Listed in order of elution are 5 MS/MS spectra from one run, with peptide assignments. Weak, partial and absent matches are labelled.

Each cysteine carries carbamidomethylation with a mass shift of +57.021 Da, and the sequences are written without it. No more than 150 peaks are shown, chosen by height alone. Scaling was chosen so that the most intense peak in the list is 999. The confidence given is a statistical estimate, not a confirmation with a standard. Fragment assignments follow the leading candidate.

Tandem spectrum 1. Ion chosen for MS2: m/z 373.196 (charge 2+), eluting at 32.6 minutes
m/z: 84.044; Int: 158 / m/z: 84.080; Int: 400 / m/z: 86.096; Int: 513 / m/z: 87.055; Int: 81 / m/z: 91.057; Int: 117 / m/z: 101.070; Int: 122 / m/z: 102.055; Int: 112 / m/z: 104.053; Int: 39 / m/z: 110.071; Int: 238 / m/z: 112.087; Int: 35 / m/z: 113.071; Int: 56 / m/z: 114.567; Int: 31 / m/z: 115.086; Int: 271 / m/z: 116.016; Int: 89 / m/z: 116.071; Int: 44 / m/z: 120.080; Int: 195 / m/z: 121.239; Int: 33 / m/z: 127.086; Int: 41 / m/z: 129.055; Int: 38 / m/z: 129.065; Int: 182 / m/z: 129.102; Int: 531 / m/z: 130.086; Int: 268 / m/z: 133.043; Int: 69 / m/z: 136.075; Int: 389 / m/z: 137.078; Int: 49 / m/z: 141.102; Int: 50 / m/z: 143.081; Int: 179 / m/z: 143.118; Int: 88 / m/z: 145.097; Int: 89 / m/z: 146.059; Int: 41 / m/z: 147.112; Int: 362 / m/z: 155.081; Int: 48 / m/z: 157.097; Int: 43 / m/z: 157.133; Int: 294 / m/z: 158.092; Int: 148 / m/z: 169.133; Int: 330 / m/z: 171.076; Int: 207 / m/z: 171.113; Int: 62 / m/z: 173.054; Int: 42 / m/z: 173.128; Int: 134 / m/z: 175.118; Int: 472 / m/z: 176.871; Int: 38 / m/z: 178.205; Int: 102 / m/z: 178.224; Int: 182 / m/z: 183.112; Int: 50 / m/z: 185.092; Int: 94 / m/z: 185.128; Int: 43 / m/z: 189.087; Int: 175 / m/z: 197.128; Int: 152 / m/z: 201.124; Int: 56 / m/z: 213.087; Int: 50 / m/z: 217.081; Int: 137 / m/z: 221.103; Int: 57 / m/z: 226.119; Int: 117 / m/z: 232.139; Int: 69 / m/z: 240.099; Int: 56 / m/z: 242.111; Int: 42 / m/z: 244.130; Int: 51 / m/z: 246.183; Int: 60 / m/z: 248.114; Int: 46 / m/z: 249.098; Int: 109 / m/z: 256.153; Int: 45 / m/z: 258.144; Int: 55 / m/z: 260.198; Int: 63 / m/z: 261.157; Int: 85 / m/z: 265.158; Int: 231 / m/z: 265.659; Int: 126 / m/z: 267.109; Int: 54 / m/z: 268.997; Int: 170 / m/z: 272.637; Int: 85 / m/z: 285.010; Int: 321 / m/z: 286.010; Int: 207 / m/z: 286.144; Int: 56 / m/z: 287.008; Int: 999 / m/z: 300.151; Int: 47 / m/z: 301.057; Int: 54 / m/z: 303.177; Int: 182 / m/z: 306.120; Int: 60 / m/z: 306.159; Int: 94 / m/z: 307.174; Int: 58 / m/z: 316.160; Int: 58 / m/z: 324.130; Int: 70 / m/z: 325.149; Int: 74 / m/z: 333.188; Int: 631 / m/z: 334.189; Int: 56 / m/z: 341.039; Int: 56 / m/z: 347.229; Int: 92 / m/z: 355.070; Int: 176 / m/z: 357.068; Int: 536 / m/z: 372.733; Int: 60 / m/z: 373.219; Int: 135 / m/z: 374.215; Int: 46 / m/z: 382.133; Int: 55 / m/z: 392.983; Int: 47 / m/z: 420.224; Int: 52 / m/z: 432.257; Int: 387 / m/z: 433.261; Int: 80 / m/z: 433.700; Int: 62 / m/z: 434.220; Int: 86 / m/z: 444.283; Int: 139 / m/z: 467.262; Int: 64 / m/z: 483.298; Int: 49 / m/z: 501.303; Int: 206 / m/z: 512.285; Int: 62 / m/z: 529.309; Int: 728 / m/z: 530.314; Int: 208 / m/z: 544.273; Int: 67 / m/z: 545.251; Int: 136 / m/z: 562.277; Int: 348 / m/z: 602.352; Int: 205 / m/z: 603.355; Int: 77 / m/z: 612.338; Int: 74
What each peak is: 175.118: y1 +R, 232.139: y2 +G, 333.188: y3 +T, 432.257: y4 +V, 529.309: y5 +P, 265.158: y5^2, 217.081: b2 +TD, 158.092: y1-17, 316.160: y3-17, 512.285: y5-17, 256.153: y5-18^2, 189.087: a2, 286.144: a3, 258.144: internal VTG, 112.087: imm. R-17, 265.659: y5^2 iso1, 334.189: y3 iso1, 433.261: y4 iso1, 530.314: y5 iso1
Assignment: TDPVTGR
Est. probability: 0.80
Close rivals: something unlisted (confidence 0.20)
Precursor neutral mass: 744.377 Da

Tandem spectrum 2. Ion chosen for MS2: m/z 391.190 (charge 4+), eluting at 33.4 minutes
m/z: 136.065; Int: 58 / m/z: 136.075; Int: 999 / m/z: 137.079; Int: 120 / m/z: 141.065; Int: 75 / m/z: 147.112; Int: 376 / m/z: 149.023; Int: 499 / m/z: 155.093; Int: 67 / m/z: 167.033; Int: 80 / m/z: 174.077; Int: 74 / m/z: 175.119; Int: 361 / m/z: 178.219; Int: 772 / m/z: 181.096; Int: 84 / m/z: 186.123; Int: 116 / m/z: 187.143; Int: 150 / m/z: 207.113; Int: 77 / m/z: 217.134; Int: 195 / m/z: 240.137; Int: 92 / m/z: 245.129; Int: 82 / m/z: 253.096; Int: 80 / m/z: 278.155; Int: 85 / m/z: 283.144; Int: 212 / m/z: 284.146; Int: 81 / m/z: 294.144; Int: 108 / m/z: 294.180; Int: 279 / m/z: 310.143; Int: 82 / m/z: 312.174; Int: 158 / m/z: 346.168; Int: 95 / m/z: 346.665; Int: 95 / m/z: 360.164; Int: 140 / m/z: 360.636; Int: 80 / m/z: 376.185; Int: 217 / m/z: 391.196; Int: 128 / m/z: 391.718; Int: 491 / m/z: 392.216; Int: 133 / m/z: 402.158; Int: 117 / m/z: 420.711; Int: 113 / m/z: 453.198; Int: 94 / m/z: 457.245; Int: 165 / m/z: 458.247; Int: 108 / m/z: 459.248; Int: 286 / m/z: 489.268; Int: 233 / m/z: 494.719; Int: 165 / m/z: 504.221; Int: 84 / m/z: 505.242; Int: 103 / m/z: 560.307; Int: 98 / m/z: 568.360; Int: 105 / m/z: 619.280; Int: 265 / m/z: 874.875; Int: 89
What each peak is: 147.112: y1 +K, 294.180: y2 +F, 457.245: y3 +Y, 186.123: b2 +GK, 360.164: b7^2, 453.198: b9^2 +EG, 494.719: b10-18^2, 136.075: imm. Y, 137.079: imm. Y iso1, 458.247: y3 iso1
Assignment: GKHDGSHEGTVYFK
Est. probability: 0.85
Close rivals: something unlisted (confidence 0.15)
Monoisotopic mass: 1560.7321 Da
Organism: Homo sapiens
Precursor neutral mass: 1560.731 Da
Residues the ladder does not order: G1-K2, H3-H7, E8-G9, T10-V11

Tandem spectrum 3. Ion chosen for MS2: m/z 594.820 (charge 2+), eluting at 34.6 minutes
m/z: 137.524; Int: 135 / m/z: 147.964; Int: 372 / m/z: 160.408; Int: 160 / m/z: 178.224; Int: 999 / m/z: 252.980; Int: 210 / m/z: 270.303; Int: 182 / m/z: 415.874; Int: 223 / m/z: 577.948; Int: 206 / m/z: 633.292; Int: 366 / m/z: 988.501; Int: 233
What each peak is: 633.292: y5, 988.501: y7 +LK(+114.04)
Assignment: SLLK(+114.04)NENTR
Est. probability: 0.65
Close rivals: something unlisted (confidence 0.35)
Precursor neutral mass: 1187.625 Da

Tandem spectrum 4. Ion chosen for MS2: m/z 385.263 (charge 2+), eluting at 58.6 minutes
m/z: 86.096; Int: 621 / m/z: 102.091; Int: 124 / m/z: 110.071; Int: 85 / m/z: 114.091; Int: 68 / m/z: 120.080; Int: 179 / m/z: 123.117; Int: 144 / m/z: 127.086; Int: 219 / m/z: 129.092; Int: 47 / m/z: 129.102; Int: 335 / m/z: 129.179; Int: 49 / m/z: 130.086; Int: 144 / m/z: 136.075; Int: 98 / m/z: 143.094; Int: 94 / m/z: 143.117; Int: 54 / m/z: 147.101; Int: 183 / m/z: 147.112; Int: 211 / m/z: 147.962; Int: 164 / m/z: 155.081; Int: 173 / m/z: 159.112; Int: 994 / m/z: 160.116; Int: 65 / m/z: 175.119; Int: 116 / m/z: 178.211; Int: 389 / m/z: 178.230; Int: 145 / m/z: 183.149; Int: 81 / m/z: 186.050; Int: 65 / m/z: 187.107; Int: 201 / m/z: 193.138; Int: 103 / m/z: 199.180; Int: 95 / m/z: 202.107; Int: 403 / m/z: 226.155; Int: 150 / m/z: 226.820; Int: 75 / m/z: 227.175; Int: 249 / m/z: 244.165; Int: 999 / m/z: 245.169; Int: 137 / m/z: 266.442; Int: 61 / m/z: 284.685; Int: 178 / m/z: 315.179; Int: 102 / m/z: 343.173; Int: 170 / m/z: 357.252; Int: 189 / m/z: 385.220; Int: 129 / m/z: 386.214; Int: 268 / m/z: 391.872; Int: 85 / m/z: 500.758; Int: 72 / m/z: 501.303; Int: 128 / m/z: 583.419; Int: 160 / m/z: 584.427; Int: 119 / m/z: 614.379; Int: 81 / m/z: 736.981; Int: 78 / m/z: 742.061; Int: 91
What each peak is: no assignments
Assignment: unknown
Precursor neutral mass: 768.511 Da

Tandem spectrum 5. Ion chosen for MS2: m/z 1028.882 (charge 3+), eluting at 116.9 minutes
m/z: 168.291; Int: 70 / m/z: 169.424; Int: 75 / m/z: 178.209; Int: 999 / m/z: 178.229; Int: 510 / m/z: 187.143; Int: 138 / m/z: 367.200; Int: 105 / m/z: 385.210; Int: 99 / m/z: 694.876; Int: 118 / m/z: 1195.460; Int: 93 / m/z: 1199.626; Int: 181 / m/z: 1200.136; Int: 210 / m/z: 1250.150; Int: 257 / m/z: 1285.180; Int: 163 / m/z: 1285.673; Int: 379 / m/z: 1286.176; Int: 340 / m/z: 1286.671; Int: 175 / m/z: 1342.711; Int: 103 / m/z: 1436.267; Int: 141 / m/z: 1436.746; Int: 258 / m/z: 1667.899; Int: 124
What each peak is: no assignments
Assignment: not identified
Precursor neutral mass: 3083.624 Da

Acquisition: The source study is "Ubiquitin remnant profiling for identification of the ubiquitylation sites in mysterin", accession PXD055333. Origin (species): Homo sapiens. Conditions of this sample: strain: HEK293T; material: cells; genotype: mysterin RING finger and ATPase mutant (H4014N/K2426A/K2775A) overexpression; extract: K-ε-GG ubiquitin remnant peptide enrichment. Proteolysis: trypsin. Instrument used: Orbitrap Fusion Lumos. Fragmentation used: HCD.